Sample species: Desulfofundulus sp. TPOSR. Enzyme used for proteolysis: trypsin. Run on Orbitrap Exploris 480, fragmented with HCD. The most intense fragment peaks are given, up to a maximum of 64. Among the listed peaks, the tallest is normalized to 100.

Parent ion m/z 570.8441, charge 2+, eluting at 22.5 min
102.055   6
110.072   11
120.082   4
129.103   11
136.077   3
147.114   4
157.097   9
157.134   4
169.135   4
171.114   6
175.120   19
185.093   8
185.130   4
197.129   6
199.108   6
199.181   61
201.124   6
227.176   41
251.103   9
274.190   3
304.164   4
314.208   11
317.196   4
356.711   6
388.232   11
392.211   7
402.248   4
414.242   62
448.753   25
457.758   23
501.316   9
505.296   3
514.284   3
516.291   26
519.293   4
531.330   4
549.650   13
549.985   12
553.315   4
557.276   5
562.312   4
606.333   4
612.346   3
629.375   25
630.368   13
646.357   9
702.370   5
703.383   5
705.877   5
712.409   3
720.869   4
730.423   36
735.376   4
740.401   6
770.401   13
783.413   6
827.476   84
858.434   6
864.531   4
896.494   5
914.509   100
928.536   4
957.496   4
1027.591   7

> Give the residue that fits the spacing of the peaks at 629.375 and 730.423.
Gap: 101.048 | Match: threonine (T) | Residue mass: 101.048

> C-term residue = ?
Arginine, i.e. R.

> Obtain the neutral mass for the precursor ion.
First m/z − 1.00728, then × 2: 1139.674 Da.

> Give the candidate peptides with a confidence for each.
LLSPTLNQVR (99%)

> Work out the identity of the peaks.
175.120  y1 +R
274.190  y2 +V
402.248  y3 +Q
516.291  y4 +N
629.375  y5 +L
730.423  y6 +T
827.476  y7 +P
414.242  y7²⁺
914.509  y8 +S
457.758  y8²⁺
1027.591  y9 +L
227.176  b2 +LL
314.208  b3 +S
612.346  y5-NH3
712.409  y6-H2O
356.711  y6-H2O²⁺
896.494  y8-H2O
448.753  y8-H2O²⁺
505.296  y9-H2O²⁺
199.181  a2
157.097  internal SP-CO
171.114  internal PT-CO
185.093  internal SP
199.108  internal PT
201.124  internal LS

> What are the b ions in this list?
b2 and b3.

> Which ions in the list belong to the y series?
y1, y2, y3, y4, y5, y6, y7, y8 and y9.